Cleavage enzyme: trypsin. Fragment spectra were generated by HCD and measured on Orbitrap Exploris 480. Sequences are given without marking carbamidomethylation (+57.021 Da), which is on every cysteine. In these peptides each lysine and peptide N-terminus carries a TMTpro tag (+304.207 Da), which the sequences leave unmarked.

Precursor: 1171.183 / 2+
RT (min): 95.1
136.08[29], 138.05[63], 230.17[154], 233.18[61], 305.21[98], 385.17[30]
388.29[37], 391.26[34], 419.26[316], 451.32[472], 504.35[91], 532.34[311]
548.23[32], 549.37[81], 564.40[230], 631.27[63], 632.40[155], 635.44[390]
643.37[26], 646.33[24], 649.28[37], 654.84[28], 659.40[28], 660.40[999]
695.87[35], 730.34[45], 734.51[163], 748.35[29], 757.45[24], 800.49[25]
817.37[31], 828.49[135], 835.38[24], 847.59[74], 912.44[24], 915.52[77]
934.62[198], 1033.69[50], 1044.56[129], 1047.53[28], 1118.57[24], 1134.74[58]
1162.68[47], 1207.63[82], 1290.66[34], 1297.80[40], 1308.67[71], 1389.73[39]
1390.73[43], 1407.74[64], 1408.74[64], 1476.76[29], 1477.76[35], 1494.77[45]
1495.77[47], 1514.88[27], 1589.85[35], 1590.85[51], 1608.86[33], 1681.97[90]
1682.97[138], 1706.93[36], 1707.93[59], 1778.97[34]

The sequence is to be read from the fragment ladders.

Precursor (2+) at m/z 1171.183: neutral mass 2340.351 Da.

Reading from the C-terminal end, the y series starts at water plus a proton (19.018):
y1 451.32: +432.30 = K(+304.21)
y2 564.40: +113.08 = L/I
y3 635.44: +71.04 = A
y4 734.51: +99.07 = V
y5 847.59: +113.08 = L/I
y6 934.62: +87.03 = S
y7 1033.69: +99.07 = V
y8 1134.74: +101.05 = T
y9 1297.80: +163.06 = Y
y 1681.97: +384.17 = an open gap
From the last y ion to the intact peptide (MH+): 659.39 = an open gap

Take a proton (1.007) as the start and read the b series from the N-terminus:
b1 419.26: +418.25 = N with the terminal +304.21
b2 532.34: +113.08 = L/I
b3 660.40: +128.06 = Q
b4 757.45: +97.05 = P
b5 828.49: +71.04 = A
b6 915.52: +87.03 = S
b7 1044.56: +129.04 = E
b8 1207.63: +163.07 = Y
b9 1308.67: +101.04 = T
b10 1407.74: +99.07 = V
b11 1494.77: +87.03 = S
b13 1706.93: +212.16 = a gap that fits L/I + V (order open)
The last b ion falls 616.42 short of MH+ minus water, which corresponds to an open gap

Match: NLQPASEYTVSLVAIK, calculated mass 2340.355 Da. The steps do not tell L from I, so the letters chosen there are not shown by the ladders.

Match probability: 0.99
Fragment matches: 136.08 imm Y, 305.21 whole tag, 385.17 internal PASE, 391.26 a1, 419.26 b1, 451.32 y1, 504.35 a2, 532.34 b2, 548.23 internal PASEY, 564.40 y2, 632.40 a3, 635.44 y3, 643.37 b3-NH3, 649.28 internal PASEYT, 660.40 b3, 734.51 y4, 757.45 b4, 800.49 a5, 828.49 b5, 847.59 y5, 915.52 b6, 934.62 y6, 1033.69 y7, 1044.56 b7, 1134.74 y8, 1162.68 precursor-NH3^2+, 1207.63 b8, 1290.66 b9-H2O, 1297.80 y9, 1308.67 b9, 1389.73 b10-H2O, 1390.73 b10-H2O 13C, 1407.74 b10, 1408.74 b10 13C, 1476.76 b11-H2O, 1477.76 b11-H2O 13C, 1494.77 b11, 1495.77 b11 13C, 1589.85 b12-H2O, 1590.85 b12-H2O 13C, 1681.97 y13, 1682.97 y13 13C, 1706.93 b13, 1707.93 b13 13C